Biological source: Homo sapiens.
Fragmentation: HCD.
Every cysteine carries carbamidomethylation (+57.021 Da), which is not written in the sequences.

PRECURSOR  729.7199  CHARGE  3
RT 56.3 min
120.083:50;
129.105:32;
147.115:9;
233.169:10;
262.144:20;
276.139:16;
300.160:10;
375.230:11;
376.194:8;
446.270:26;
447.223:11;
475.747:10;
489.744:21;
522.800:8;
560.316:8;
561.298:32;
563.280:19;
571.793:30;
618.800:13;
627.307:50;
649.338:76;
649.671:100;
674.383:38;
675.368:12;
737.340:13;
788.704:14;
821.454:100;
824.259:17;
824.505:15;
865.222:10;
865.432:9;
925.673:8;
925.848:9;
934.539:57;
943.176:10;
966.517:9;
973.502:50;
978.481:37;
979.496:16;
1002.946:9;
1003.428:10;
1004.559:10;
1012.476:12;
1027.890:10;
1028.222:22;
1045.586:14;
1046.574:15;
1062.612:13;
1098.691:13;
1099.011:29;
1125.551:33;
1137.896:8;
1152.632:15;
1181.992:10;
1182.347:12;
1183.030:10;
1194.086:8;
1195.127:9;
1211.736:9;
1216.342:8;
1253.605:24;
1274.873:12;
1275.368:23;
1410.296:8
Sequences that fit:
1. LKIGHENGEFQIFLDALDK | near certain, 99%
Theoretical neutral mass: 2186.1372 Da | Error: +0.3 ppm | Share of listed intensity explained: 51% | Bonds covered: 10 of 18 | Source protein: Carbonic anhydrase 3 (CA3, P07451) | Observed mass: 2186.138 Da
Identified fragments: 120.083 = imm F, 129.105 = y1-18, 147.115 = y1, 262.144 = y2, 276.139 = int FQ, 300.160 = int LDA, 375.230 = y3, 376.194 = int FLD, 446.270 = y4, 522.800 = y9-18^2+, 561.298 = y5, 649.338 = y17^3+, 649.671 = y17^3+ 13C, 674.383 = y6, 675.368 = b12-17^2+, 821.454 = y7, 934.539 = y8, 973.502 = y17^2+, 1045.586 = y9-17, 1062.612 = y9